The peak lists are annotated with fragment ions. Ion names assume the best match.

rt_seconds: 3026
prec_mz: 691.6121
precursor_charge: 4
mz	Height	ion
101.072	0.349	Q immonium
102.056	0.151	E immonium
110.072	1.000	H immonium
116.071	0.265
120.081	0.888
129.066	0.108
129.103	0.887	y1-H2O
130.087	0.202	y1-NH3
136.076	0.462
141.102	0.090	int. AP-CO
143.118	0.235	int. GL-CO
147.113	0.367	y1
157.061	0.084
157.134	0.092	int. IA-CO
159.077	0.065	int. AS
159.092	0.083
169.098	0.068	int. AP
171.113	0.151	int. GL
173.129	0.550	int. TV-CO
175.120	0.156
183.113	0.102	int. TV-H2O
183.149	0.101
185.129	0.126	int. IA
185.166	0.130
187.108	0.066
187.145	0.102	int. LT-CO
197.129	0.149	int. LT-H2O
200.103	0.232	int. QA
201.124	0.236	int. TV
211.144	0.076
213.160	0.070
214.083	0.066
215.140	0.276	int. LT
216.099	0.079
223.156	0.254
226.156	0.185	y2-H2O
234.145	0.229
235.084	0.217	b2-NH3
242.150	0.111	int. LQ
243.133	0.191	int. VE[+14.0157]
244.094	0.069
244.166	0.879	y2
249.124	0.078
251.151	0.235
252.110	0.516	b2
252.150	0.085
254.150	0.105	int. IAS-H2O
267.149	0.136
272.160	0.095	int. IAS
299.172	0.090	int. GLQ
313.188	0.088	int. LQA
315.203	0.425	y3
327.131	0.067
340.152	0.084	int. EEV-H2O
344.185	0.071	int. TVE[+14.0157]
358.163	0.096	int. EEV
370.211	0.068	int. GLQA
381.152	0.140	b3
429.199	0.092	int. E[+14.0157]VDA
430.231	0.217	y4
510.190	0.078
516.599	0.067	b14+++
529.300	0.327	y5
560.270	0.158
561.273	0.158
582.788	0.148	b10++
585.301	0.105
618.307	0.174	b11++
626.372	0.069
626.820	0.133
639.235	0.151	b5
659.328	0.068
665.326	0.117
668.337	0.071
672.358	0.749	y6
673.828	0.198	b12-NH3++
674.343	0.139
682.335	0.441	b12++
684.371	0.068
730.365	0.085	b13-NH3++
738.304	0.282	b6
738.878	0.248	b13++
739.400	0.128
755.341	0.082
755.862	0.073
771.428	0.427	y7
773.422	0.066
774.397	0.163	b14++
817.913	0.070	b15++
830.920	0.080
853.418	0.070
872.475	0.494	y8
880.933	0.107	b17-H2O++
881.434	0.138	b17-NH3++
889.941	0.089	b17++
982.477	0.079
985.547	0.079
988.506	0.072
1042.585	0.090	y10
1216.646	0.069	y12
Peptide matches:
1. NHEEEVKGLQAQIASSGLTVE[+14.0157]VDAPK, probability 0.90
Mods: methylation on E21
Error: +3.8 ppm
Share of listed intensity explained: 71%
Bonds covered: 20 of 25
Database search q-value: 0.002
From protein: Keratin, type I cytoskeletal 18 (KRT18, P05783)
Residues whose order the peaks leave open: N1-H2, K7-Q10

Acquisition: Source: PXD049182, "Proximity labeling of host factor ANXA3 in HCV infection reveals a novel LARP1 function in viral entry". Sample details: organism: Homo sapiens; hepatitis C virus; strain: Huh7.5; material: cell lysate streptavidin pull-down; extract: biotinylated proteins, streptavidin enrichment, in-gel trypsin digest. Enzyme used for proteolysis: trypsin. Spectra were recorded on Q Exactive using HCD fragmentation.